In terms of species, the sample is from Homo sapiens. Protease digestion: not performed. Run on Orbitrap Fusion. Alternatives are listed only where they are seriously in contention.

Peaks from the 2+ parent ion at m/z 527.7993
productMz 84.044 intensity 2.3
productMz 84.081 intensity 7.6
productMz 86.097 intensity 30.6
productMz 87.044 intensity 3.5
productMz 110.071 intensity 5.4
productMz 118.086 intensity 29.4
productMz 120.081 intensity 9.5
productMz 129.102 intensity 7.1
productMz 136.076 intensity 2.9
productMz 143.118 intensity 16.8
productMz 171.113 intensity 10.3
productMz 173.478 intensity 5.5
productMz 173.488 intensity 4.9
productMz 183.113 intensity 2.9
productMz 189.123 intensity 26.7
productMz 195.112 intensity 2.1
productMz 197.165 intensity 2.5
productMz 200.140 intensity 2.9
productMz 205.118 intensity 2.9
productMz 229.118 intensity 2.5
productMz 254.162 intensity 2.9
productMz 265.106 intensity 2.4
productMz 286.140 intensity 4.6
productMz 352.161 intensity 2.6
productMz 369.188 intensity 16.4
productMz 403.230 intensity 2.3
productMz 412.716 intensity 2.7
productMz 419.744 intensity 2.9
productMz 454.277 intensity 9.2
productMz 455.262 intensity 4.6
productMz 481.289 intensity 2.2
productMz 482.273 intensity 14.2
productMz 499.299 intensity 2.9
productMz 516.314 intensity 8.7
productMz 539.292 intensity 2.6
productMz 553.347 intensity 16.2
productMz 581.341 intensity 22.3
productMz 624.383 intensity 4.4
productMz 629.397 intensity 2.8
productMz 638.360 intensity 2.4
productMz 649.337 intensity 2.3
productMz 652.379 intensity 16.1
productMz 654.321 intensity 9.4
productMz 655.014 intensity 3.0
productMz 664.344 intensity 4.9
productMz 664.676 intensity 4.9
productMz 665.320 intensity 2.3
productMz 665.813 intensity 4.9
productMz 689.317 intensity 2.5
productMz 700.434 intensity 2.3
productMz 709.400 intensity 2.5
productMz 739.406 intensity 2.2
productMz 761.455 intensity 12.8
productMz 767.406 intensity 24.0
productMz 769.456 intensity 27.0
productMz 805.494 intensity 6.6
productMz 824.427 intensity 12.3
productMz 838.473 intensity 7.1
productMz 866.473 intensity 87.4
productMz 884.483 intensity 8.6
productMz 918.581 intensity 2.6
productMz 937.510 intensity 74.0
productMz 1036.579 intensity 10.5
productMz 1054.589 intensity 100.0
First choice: GLDPRDIVAV (99%)
Formula: C46H79N13O15; Intensity explained: 73%; Protein match: Centrosomal protein of 120 kDa (CEP120, Q8N960); Taxon: Homo sapiens; Measured neutral mass: 1053.584 Da
Labelled peaks:
productMz 84.044 intensity 2.3 ann ?
productMz 84.081 intensity 7.6 ann ?
productMz 86.097 intensity 30.6 ann immonium L/I
productMz 87.044 intensity 3.5 ann ?
productMz 110.071 intensity 5.4 ann ?
productMz 118.086 intensity 29.4 ann y_1
productMz 120.081 intensity 9.5 ann ?
productMz 129.102 intensity 7.1 ann ?
productMz 136.076 intensity 2.9 ann ?
productMz 143.118 intensity 16.8 ann a_2
productMz 171.113 intensity 10.3 ann b_2
productMz 173.478 intensity 5.5 ann ?
productMz 173.488 intensity 4.9 ann ?
productMz 183.113 intensity 2.9 ann ?
productMz 189.123 intensity 26.7 ann y_2
productMz 195.112 intensity 2.1 ann ?
productMz 197.165 intensity 2.5 ann ?
productMz 200.140 intensity 2.9 ann ?
productMz 205.118 intensity 2.9 ann ?
productMz 229.118 intensity 2.5 ann int LD
productMz 254.162 intensity 2.9 ann int PR
productMz 265.106 intensity 2.4 ann ?
productMz 286.140 intensity 4.6 ann b_3
productMz 352.161 intensity 2.6 ann ?
productMz 369.188 intensity 16.4 ann int DPR
productMz 403.230 intensity 2.3 ann ?
productMz 412.716 intensity 2.7 ann ?
productMz 419.744 intensity 2.9 ann ?
productMz 454.277 intensity 9.2 ann ?
productMz 455.262 intensity 4.6 ann ?
productMz 481.289 intensity 2.2 ann ?
productMz 482.273 intensity 14.2 ann int LDPR
productMz 499.299 intensity 2.9 ann ?
productMz 516.314 intensity 8.7 ann ?
productMz 539.292 intensity 2.6 ann b_5
productMz 553.347 intensity 16.2 ann ?
productMz 581.341 intensity 22.3 ann int PRDIV
productMz 624.383 intensity 4.4 ann ?
productMz 629.397 intensity 2.8 ann ?
productMz 638.360 intensity 2.4 ann ?
productMz 649.337 intensity 2.3 ann ?
productMz 652.379 intensity 16.1 ann int PRDIVA
productMz 654.321 intensity 9.4 ann b_6
productMz 655.014 intensity 3.0 ann ?
productMz 664.344 intensity 4.9 ann ?
productMz 664.676 intensity 4.9 ann ?
productMz 665.320 intensity 2.3 ann ?
productMz 665.813 intensity 4.9 ann ?
productMz 689.317 intensity 2.5 ann ?
productMz 700.434 intensity 2.3 ann ?
productMz 709.400 intensity 2.5 ann ?
productMz 739.406 intensity 2.2 ann a_7
productMz 761.455 intensity 12.8 ann ?
productMz 767.406 intensity 24.0 ann b_7
productMz 769.456 intensity 27.0 ann y_7
productMz 805.494 intensity 6.6 ann ?
productMz 824.427 intensity 12.3 ann ?
productMz 838.473 intensity 7.1 ann a_8
productMz 866.473 intensity 87.4 ann b_8
productMz 884.483 intensity 8.6 ann y_8
productMz 918.581 intensity 2.6 ann ?
productMz 937.510 intensity 74.0 ann b_9
productMz 1036.579 intensity 10.5 ann ?
productMz 1054.589 intensity 100.0 ann parent